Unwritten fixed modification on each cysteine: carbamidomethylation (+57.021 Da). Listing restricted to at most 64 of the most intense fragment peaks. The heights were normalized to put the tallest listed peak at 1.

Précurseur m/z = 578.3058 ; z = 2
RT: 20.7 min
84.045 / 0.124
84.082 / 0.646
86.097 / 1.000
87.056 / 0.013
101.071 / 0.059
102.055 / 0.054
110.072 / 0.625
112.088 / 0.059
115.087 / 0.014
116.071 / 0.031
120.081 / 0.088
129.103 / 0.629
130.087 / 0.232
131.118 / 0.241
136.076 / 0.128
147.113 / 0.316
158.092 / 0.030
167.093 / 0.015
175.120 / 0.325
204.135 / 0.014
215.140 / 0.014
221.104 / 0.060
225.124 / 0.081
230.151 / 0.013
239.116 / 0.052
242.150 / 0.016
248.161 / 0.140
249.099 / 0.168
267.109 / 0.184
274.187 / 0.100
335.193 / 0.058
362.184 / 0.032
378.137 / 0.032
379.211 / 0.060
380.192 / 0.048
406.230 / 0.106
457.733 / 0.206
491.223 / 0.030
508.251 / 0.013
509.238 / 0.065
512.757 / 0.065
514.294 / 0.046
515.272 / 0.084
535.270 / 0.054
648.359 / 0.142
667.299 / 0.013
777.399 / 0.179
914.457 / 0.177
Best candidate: IQHELEASTK - 99%
Calculated monoisotopic mass: 1154.5932 Da | Precursor error: +3.4 ppm | Share of listed intensity explained: 81% | Backbone bonds with an ion: 8 of 9 | Observed mass: 1154.597 Da
Ions assigned: [(84.045, "E-H2O immonium"), (84.082, "K-NH3 immonium"), (86.097, "L/I immonium"), (101.071, "Q immonium"), (102.055, "E immonium"), (110.072, "H immonium"), (129.103, "y1-H2O"), (130.087, "y1-NH3"), (147.113, "y1"), (225.124, "b2-NH3"), (230.151, "y2-H2O"), (239.116, "HE-CO internal"), (242.150, "b2"), (248.161, "y2"), (249.099, "HE-H2O internal"), (267.109, "HE internal"), (335.193, "y3"), (362.184, "b3-NH3"), (379.211, "b3"), (380.192, "HEL internal"), (406.230, "y4"), (457.733, "y8^2"), (491.223, "b4-NH3"), (508.251, "b4"), (509.238, "HELE internal"), (512.757, "y9-H2O^2"), (535.270, "y5"), (648.359, "y6"), (777.399, "y7"), (914.457, "y8")]

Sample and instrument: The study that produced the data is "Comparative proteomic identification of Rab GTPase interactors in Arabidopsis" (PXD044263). Sample species: Arabidopsis thaliana. Liquid-grown seedling roots treated with NAA; DTSSP crosslinking, microsome solubilisation in CHAPS, anti-GFP magnetic bead co-IP; short SDS-PAGE, in-gel trypsin digestion; C18 nanoLC 60 min gradient, Q Exactive HF, top-12 HCD. Experimental condition: strain: Col-0; material: roots; treatment: naphthyl acetic acid; dose: 5 µM; time: 3 days after treatment (17 days growth); medium: 0.3x Murashige and Skoog, 1% sucrose, liquid; extract: anti-GFP co-immunoprecipitation of crosslinked microsomes. Digest: trypsin.